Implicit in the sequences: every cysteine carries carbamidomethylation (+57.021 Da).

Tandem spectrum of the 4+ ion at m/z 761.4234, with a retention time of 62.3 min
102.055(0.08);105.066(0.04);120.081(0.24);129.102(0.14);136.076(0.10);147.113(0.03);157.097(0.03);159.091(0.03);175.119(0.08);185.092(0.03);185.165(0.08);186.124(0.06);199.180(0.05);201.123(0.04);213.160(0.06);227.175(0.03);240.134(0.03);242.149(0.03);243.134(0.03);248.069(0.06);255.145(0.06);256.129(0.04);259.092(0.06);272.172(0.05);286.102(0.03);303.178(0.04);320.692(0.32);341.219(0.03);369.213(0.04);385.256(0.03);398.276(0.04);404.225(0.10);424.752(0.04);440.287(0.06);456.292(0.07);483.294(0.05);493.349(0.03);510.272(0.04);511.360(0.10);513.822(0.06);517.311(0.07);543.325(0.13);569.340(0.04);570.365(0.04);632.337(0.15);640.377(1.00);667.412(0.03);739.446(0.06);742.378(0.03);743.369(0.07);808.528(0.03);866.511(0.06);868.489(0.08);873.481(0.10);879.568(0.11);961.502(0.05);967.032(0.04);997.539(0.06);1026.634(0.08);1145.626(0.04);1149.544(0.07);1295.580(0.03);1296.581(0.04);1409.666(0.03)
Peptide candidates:
1. VLGKLPSLAFLYMEKNQLEEVPSALPR: firm, 99%
Error: +0.7 ppm
Explained intensity: 69%
Protein match: Prolargin (Prelp, Q9JK53)
Location: 141-167
Neutral mass: 3041.664 Da
Fragment assignments:
175.119 → y1
272.172 → y2
385.256 → y3
456.292 → y4
543.325 → y5
640.377 → y6
320.692 → y6(2+)
739.446 → y7
868.489 → y8
997.539 → y9
213.160 → b2
398.276 → b4
511.360 → b5
808.528 → b8
879.568 → b9
440.287 → b9(2+)
1026.634 → b10
513.822 → b10(2+)
570.365 → b11(2+)
967.032 → b17(2+)
255.145 → y2-17
493.349 → b5-18
185.165 → a2
157.097 → int. PS-28
185.092 → int. PS
186.124 → int. GK
201.123 → int. SL
242.149 → int. QL
243.134 → int. LE
256.129 → int. PSA
259.092 → int. EE
369.213 → int. PSLA
102.055 → immonium E
120.081 → immonium F
136.076 → immonium Y

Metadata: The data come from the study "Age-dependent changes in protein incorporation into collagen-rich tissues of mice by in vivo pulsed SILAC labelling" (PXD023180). Organism of origin: Mus musculus. The peptides come from proteins digested with trypsin. MS/MS fragmentation: HCD.